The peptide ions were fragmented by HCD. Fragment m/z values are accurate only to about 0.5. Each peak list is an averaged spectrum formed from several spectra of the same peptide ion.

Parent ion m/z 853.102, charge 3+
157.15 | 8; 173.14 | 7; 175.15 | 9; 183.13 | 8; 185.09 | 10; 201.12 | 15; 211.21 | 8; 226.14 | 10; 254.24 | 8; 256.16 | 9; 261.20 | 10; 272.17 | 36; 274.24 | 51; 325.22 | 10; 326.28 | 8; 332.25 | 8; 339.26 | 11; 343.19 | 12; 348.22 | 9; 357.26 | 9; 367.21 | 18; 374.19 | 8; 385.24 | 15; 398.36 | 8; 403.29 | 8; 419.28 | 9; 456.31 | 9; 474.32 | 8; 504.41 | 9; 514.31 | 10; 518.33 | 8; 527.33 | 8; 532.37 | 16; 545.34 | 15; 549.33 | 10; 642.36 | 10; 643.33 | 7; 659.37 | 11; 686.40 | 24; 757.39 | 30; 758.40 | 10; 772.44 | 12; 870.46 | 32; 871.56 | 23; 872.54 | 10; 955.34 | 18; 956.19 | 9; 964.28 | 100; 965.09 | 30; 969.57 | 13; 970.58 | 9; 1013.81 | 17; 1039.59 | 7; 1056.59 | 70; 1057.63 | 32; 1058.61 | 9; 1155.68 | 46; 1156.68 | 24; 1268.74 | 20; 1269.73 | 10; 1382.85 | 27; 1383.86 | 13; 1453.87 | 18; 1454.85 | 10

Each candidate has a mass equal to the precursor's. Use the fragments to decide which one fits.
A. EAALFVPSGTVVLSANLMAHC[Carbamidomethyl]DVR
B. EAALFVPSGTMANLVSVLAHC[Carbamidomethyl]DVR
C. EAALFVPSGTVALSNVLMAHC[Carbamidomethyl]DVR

Choice B, EAALFVPSGTMANLVSVLAHC[Carbamidomethyl]DVR. Matches among the b and y ions: 14 for A, 20 for B and 14 for C.

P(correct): 0.99
Peak identities: 964.28 y18++, 1056.59 y9, 274.24 y2, 1155.68 y10, 272.17 b3, 1057.63 y9 iso1, 870.46 y7, 757.39 y6, 1382.85 y12, 686.40 y5, 1156.68 y10 iso1, 1268.74 y11, 1453.87 y13, 367.21 b4-H2O, 1013.81 y19++, 532.37 b5, 385.24 b4, 201.12 b2, 1383.86 y12 iso1, 969.57 y8, 758.40 y6 iso1, 1454.85 y13 iso1, 514.31 b5-H2O, 549.33 y4, 1269.73 y11 iso1, 357.26 a4, 175.15 y1, 970.58 y8 iso1, 256.16 y2-H2O, 254.24 b3-H2O, 183.13 b2-H2O, 157.15 y1-H2O, 1039.59 y9-NH3, 173.14 a2